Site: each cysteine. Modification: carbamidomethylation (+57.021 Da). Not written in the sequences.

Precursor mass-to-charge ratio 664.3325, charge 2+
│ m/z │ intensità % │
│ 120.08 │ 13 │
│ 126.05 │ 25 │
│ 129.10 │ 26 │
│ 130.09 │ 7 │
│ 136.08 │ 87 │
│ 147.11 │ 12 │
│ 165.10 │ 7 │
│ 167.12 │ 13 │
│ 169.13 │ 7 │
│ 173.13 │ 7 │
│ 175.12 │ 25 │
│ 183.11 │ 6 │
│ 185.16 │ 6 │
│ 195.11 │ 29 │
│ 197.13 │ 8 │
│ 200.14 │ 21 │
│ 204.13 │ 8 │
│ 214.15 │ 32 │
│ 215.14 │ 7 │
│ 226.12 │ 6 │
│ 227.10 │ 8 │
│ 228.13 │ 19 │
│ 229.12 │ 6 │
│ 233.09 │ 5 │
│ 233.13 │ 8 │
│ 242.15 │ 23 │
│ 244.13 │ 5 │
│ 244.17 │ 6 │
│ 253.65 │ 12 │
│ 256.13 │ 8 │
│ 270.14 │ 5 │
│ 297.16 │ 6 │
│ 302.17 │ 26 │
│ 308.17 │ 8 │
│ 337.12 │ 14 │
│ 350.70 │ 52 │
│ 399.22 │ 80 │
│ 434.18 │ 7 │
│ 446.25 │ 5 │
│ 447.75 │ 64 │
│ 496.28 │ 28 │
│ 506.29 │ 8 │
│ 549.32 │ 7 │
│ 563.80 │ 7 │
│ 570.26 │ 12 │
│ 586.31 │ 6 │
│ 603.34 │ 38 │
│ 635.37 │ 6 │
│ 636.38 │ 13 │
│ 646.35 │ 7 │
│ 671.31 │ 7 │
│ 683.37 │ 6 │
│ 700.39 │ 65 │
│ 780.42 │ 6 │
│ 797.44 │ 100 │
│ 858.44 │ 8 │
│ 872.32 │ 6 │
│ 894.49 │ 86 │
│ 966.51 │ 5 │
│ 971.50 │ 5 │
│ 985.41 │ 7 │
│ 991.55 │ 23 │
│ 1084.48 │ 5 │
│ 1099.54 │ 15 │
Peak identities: y1 175.12 | y4 506.29 | y5 603.34 | y5^2 302.17 | y6 700.39 | y6^2 350.70 | y7 797.44 | y7^2 399.22 | y8 894.49 | y8^2 447.75 | y9 991.55 | y9^2 496.28 | b2 337.12 | b3 434.18 | y5-17 586.31 | y7-17 780.42 | int. PP-28 167.12 | int. PP 195.11 | imm. Y 136.08
Putative IDs: {"[Acetyl]-MYPPPPPPPHR": "secure"}
Calculated monoisotopic mass: 1326.6543 Da; Error: -2.9 ppm; Species: Homo sapiens; Neutral mass: 1326.650 Da

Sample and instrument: The sample is from Homo sapiens. Sample conditions: clinical group: histologically normal; time: adult; material: monocytes; extract: basic reversed-phase peptide fractionation; method: basic reversed-phase fractionation, LTQ Orbitrap Elite; fraction: 06. Dissociation method: HCD.